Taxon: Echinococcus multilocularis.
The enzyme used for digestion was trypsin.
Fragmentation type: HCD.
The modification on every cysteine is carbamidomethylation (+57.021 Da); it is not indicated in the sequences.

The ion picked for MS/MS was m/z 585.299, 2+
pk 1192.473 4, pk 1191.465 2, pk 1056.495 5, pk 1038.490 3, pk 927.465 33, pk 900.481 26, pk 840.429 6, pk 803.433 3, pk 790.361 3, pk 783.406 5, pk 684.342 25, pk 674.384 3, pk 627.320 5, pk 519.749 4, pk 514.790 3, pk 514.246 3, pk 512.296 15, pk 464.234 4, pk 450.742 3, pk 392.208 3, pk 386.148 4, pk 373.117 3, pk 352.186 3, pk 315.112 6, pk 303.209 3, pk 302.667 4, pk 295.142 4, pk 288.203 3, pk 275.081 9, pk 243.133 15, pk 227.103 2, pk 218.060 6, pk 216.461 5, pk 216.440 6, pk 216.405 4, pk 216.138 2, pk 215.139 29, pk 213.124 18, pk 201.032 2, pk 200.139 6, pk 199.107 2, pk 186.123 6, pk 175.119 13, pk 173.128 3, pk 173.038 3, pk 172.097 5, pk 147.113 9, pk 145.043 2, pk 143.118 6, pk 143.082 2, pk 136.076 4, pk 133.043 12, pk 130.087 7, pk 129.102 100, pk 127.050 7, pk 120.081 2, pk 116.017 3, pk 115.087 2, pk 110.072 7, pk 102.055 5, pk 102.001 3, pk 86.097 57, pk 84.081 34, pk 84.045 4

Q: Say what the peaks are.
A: 84.045 (imm. E-H2O), 86.097 (imm. L/I), 102.055 (imm. E), 110.072 (imm. H), 175.119 (y1), 215.139 (a2), 243.133 (b2), 288.203 (y2), 392.208 (y7²⁺), 464.234 (y9²⁺), 512.296 (y4), 519.749 (y10-H2O²⁺), 627.320 (y5), 684.342 (y6), 783.406 (y7), 840.429 (y8), 927.465 (y9), 1038.490 (y10-H2O), 1056.495 (y10)

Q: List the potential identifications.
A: IESGVGDSHLR
P(correct): 99%
Lower-ranked matches: -

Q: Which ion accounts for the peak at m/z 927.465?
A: m/z 927.465, ion y9, the last 9 residues (SGVGDSHLR), charge 1+.

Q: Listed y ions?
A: y1, y2, y4, y5, y6, y7, y8, y9 and y10.